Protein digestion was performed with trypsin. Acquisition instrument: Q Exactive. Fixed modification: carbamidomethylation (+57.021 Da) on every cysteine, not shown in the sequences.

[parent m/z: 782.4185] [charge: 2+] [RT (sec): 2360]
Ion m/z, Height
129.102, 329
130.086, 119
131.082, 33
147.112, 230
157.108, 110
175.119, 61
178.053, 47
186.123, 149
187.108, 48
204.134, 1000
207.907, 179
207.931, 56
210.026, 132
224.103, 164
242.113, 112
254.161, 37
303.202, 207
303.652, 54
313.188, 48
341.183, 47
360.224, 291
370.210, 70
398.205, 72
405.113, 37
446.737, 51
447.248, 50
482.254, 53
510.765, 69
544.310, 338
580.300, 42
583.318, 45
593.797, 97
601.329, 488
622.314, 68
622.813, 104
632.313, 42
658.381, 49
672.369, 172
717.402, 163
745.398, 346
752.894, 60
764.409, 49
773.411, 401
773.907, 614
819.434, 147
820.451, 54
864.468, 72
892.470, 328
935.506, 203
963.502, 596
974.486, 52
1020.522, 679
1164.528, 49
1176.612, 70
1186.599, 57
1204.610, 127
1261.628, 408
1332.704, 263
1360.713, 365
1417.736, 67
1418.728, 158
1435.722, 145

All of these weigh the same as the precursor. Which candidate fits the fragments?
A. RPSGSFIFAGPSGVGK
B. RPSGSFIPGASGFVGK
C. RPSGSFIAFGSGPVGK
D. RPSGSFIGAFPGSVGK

The peptide is RPSGSFIFAGPSGVGK (A).

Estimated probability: 0.99
Annotated peaks: 204.134 y2 | 1020.522 b10 | 773.907 precursor-NH3²⁺ | 963.502 b9 | 601.329 y7 | 1261.628 b13 | 773.411 precursor-H2O²⁺ | 745.398 b7 | 544.310 y6 | 129.102 y1-H2O | 892.470 b8 | 360.224 y4 | 147.112 y1 | 303.202 y3 | 935.506 a9 | 672.369 y8 | 224.103 int(PSG-H2O) | 717.402 a7 | 186.123 y2-H2O | 819.434 y9 | 1204.610 b12 | 130.086 y1-NH3 | 242.113 int(PSG) | 593.797 b12-H2O²⁺ | 398.205 int(PSGVG) | 864.468 a8 | 1176.612 a12 | 510.765 b10²⁺ | 622.314 b13-H2O²⁺ | 1186.599 b12-H2O | 482.254 b9²⁺ | 446.737 b8²⁺ | 187.108 y2-NH3 | 341.183 int(PSGV) | 583.318 y7-H2O | 632.313 b6 | 254.161 b2